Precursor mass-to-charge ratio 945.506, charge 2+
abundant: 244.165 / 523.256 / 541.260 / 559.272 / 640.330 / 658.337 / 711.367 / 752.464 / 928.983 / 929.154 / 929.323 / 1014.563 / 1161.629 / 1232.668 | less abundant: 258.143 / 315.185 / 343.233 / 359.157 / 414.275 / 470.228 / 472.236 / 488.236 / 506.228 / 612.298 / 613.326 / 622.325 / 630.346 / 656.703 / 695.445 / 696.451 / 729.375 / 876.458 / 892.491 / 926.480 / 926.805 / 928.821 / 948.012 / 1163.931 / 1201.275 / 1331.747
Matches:
* SLGETAVAFDFGPLAAVPK | 0.99
Mods: none; Elemental formula: C88H136N20O26; Calculated monoisotopic mass: 1888.9935 Da; Explained intensity: 62%; From protein: Nuclear pore complex protein Nup88 (NUP88, Q99567); Position in protein: 233-251; Cleavage: one end was not made by the enzyme; Order taken from the database: S1-G3, E4-T5, D10-F11, P13-A15, P18-K19
Peaks accounted for: 244.165: y2, 258.143: b3, 343.233: y3, 359.157: internal GETA, 414.275: y4, 470.228: b5-H2O, 488.236: b5, 541.260: b6-H2O, 559.272: b6, 630.346: a7, 640.330: b7-H2O, 658.337: b7, 695.445: y7, 711.367: b8-H2O, 729.375: b8, 752.464: y8, 1014.563: y10, 1161.629: y11, 1232.668: y12, 1331.747: y13

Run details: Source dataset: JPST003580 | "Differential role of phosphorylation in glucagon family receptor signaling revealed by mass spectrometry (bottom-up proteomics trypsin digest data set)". organism=Homo sapiens. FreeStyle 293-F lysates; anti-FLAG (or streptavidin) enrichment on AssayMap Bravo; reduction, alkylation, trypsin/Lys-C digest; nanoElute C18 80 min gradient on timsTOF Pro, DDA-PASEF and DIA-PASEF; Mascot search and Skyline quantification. Recorded for this sample: strain: FreeStyle 293-F; material: cells; treatment: biotinylated GCGR antagonist; dose: 1 µM; time: 10 min. Proteins were subjected to digestion with trypsin.